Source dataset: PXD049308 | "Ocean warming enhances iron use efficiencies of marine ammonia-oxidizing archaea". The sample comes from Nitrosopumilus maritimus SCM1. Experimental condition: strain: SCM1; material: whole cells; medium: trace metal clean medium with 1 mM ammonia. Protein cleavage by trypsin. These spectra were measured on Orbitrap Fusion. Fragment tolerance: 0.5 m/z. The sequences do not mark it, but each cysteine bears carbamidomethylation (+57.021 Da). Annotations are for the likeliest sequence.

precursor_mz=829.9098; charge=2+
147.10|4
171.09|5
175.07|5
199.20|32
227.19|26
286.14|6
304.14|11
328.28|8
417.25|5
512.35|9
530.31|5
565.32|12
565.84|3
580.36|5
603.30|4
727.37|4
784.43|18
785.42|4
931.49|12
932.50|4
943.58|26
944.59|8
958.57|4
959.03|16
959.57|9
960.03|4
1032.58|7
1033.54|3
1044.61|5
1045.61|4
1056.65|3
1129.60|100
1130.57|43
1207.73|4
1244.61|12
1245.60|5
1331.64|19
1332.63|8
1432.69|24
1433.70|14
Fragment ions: 175.07 y1 +R; 304.14 y2 +E; 580.36 y4 +FE; 727.37 y5 +F; 784.43 y6 +G; 931.49 y7 +F; 1032.58 y8 +T; 1129.60 y9 +P; 565.32 y9++; 1244.61 y10 +D; 1331.64 y11 +S; 1432.69 y12 +T; 227.19 b2 +IL; 328.28 b3 +T; 530.31 b5 +SD; 932.50 b9; 286.14 y2-H2O; 512.35 b5-H2O; 199.20 a2; 785.42 y6 13C; 1033.54 y8 13C; 1130.57 y9 13C; 1245.60 y10 13C; 1332.63 y11 13C; 1433.70 y12 13C
Call: ILTSDPTFGFFEER, very high, 99%
Mods: none; Formula: C77H111N17O24; Precursor mass error: +3.8 ppm; Matched intensity: 79%; Bond coverage: 11 of 13; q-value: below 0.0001; Measured neutral mass: 1657.805 Da; Residues the ladder does not order: F11-E12